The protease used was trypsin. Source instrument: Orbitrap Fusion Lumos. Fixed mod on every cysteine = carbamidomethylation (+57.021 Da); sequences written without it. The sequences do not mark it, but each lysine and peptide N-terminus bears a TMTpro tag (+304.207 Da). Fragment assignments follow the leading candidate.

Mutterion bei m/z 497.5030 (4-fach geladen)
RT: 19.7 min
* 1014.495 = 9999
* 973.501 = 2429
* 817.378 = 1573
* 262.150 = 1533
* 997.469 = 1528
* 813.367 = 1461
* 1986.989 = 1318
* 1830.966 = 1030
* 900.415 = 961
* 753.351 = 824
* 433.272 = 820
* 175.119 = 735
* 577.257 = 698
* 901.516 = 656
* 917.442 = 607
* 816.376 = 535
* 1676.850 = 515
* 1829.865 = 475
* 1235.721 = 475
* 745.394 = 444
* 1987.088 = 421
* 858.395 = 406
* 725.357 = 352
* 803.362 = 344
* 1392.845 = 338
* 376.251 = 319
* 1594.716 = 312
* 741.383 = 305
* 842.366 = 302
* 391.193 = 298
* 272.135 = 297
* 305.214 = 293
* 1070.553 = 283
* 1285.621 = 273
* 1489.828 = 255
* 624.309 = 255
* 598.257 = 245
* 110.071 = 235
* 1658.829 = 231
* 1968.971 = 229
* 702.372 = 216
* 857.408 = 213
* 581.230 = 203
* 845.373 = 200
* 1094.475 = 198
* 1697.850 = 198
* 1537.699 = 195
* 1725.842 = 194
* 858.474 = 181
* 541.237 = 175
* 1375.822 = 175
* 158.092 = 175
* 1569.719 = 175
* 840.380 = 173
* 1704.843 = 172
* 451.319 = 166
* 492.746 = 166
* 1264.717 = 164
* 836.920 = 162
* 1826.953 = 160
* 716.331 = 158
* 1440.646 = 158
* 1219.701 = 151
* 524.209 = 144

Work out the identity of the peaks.
175.119 y1 | 262.150 y2 | 391.193 y3 | 577.257 y5 | 917.442 y8 | 1014.495 y9 | 1285.621 y11 | 376.251 b1 | 433.272 b2 | 702.372 b5 | 858.474 b6 | 973.501 b7 | 1070.553 b8 | 1725.842 b14 | 158.092 y1-NH3 | 716.331 y6-NH3 | 803.362 y7-NH3 | 900.415 y8-NH3 | 997.469 y9-NH3 | 1440.646 y13-NH3 | 1537.699 y14-NH3 | 1594.716 y15-NH3 | 1697.850 a14 | 1986.989 p | 272.135 internal-DR | 541.237 internal-PGDRD | 624.309 internal-PPSRGE | 305.214 cleaved tag

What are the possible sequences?
  AGPGDRDPPSRGEESR	99%

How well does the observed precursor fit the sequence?
Compared with the calculated m/z (497.5033), the error amounts to -0.5 ppm.

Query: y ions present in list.
y1, y2, y3, y5, y8, y9 and y11.

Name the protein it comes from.
RNA-binding protein FXR2 (Fxr2, Q9WVR4), residues 468 to 483.

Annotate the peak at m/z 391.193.
Peak m/z 391.193 -> y3: the last 3 residues (ESR), charge 1+.